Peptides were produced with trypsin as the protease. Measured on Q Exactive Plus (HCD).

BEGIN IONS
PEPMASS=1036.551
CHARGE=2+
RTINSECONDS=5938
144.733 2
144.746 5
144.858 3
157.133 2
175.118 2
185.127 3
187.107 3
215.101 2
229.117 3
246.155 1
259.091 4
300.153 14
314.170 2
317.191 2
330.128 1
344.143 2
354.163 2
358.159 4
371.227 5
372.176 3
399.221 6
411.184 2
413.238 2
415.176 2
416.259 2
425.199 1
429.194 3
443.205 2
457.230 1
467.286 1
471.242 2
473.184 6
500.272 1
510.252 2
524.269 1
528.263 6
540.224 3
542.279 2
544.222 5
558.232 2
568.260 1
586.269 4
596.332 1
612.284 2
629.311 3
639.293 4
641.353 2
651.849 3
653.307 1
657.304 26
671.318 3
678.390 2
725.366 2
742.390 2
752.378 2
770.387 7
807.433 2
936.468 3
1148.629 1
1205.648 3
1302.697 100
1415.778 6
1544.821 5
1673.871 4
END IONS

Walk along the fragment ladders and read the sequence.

The precursor, m/z 1036.551 with charge state 2+, has neutral mass 2071.087 Da.

In the y series, reading runs from the C-terminus and begins at water plus a proton (19.018):
y1 175.118: +156.100 = R
y2 246.155: +71.037 = A
y3 317.191: +71.036 = A
y4 416.259: +99.068 = V
y6 678.390: +262.131 = a gap, perhaps V + Y
y7 807.433: +129.043 = E
y8 936.468: +129.035 = E
y10 1148.629: +212.161 = a gap, perhaps L/I + V
y11 1205.648: +57.019 = G
y12 1302.697: +97.049 = P
y13 1415.778: +113.081 = L/I
y14 1544.821: +129.043 = E
y15 1673.871: +129.050 = E
Difference between MH+ and the last y ion: 398.22 = a gap (residues unknown)

In the b series, reading runs from the N-terminus and begins at a proton (1.007):
b2 185.127: +184.120 = a gap, perhaps A + L/I
b3 300.153: +115.026 = D
b4 399.221: +99.068 = V
b5 528.263: +129.042 = E
b6 657.304: +129.041 = E
b7 770.387: +113.083 = L/I

So far the sequence reads [184.120 Da]DVEELPG[212.161 Da]EE[262.131 Da]VAAR, with masses in place of the unread parts. Leu and Ile weigh the same, so both are written L.

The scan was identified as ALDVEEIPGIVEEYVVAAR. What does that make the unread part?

AL weighs 184.121, for the gap of 184.120.
IV weighs 212.152, for the gap of 212.161.
YV weighs 262.132, for the gap of 262.131.
Calculated mass 2071.084 Da; observed 2071.087 Da.

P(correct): 99%
Marked peaks: 157.133 a_2; 175.118 y_1; 185.127 b_2; 187.107 int. DV-CO; 215.101 int. DV; 229.117 int. LD; 246.155 y_2; 259.091 int. EE; 300.153 b_3; 317.191 y_3; 344.143 int. DVE; 354.163 int. EEI-H2O; 358.159 int. VEE; 371.227 a_4; 372.176 int. EEI; 399.221 b_4; 416.259 y_4; 457.230 int. LDVE; 471.242 int. VEEI; 473.184 int. DVEE; 500.272 a_5; 510.252 b_5-H2O; 528.263 b_5; 629.311 a_6; 639.293 b_6-H2O; 651.849 y_12++; 657.304 b_6; 678.390 y_6; 742.390 a_7; 752.378 b_7-H2O; 770.387 b_7; 807.433 y_7; 936.468 y_8; 1148.629 y_10; 1205.648 y_11; 1302.697 y_12; 1415.778 y_13; 1544.821 y_14; 1673.871 y_15